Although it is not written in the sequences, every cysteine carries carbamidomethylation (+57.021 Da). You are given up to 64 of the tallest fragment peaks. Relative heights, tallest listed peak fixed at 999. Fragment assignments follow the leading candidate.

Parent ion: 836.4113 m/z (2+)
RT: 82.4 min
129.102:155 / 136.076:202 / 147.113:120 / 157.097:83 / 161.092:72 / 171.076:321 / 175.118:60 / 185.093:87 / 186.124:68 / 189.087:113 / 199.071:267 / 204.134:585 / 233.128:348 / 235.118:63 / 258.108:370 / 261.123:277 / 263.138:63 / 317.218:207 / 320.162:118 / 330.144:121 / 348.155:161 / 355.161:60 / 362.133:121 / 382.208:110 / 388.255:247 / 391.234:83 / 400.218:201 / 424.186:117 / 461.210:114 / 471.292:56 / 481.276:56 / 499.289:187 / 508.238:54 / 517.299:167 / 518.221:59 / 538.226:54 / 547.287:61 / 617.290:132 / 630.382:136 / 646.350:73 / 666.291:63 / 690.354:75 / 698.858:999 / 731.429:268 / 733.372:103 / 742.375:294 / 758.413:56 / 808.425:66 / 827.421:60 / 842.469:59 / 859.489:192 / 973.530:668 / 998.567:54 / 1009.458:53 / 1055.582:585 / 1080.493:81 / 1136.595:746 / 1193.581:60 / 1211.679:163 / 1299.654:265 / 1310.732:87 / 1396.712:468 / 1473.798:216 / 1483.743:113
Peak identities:
  129.10 y1-H2O
  136.08 imm(Y)
  147.11 y1
  157.10 int(SP-CO)
  161.09 a2
  171.08 b2-H2O
  185.09 int(SP)
  186.12 y2-H2O
  189.09 b2
  204.13 y2
  233.13 int(PY-CO)
  258.11 b3-H2O
  261.12 int(PY)
  317.22 y3
  330.14 int(SPY-H2O)
  348.16 int(SPY)
  355.16 b4-H2O
  388.26 y4
  424.19 int(PYY)
  499.29 y5-H2O
  517.30 y5
  518.22 b5-H2O
  538.23 int(PYYN)
  630.38 y6
  666.29 int(PYYNQ)
  698.86 y12^2+
  731.43 y7
  733.37 y13-H2O^2+
  742.38 y13^2+
  842.47 y8-NH3
  859.49 y8
  973.53 y9
  1136.60 y10
  1299.65 y11
  1396.71 y12
  1483.74 y13
Best candidate: STSPYYNQTLEALGK
Probability correct: 50%
Other possibilities: STSPYYNQTLEAIGK, 50%
Mass alone cannot separate the I and L versions.
Measured neutral mass: 1670.808 Da

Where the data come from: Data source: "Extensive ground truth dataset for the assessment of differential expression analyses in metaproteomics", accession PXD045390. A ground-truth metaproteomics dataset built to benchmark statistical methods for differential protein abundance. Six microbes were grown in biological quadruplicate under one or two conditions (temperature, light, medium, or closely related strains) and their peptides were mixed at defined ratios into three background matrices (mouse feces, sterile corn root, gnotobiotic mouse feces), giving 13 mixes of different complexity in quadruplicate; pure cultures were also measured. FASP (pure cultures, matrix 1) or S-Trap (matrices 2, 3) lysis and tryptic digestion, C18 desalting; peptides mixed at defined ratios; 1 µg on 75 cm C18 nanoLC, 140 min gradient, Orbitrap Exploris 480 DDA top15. Proteolytic enzyme: trypsin. For these measurements the instrument was Orbitrap Exploris 480 and fragmentation was done by HCD.